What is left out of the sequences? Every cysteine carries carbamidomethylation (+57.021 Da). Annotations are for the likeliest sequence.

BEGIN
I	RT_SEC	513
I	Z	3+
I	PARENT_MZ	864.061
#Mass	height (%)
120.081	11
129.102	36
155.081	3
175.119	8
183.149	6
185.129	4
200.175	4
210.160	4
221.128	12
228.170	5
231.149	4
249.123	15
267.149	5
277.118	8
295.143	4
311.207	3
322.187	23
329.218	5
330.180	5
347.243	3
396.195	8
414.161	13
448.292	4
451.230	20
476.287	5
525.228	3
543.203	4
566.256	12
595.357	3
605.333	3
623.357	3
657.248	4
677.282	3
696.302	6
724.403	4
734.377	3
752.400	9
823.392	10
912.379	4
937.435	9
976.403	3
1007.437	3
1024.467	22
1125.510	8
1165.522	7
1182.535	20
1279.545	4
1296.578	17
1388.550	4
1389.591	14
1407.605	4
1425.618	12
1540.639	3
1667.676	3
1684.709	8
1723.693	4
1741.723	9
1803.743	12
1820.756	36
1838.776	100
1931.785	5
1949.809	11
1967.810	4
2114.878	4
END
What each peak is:
  1838.776 y17
  1820.756 y17-H2O
  322.187 y2
  1024.467 y8
  1182.535 y10
  451.230 y3
  1296.578 y11
  249.123 TF internal
  414.161 PGSGD internal
  1425.618 y12
  221.128 TF-CO internal
  566.256 y4
  1949.809 y18-H2O
  120.081 imm. F
  823.392 y6
  752.400 b6
  937.435 y7
  1741.723 y16
  1125.510 y9
  175.119 y1
  277.118 FE internal
  1684.709 y15
  696.302 b13-NH3++
  267.149 FF-CO internal
  228.170 b2
  329.218 b3
  476.287 b4
  200.175 a2
  724.403 a6
  543.203 PGSGDE internal
  2114.878 y19
  1967.810 y18
  295.143 FF internal
  448.292 a4
  1407.605 y12-H2O
  210.160 b2-H2O
  1279.545 y11-NH3
  595.357 a5
  1667.676 y15-NH3
  623.357 b5
  1540.639 y13
  155.081 PG internal
  311.207 b3-H2O
  1007.437 y8-NH3
  677.282 y5-H2O
Candidates:
  KVTFFEPGSGDENGTSNKEDEFR - 99%
Mods: none; Elemental formula: C111H164N30O42; Calculated monoisotopic mass: 2589.1619 Da; Backbone bonds with an ion: 19 of 22; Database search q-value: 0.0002; Measured neutral mass: 2589.161 Da; Order not fixed by the main ion series: K1-V2, S9-G10, K18-E19

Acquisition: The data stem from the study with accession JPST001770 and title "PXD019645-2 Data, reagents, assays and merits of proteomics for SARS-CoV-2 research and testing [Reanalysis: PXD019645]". The enzyme used for digestion was trypsin. Acquired on Orbitrap Fusion Lumos.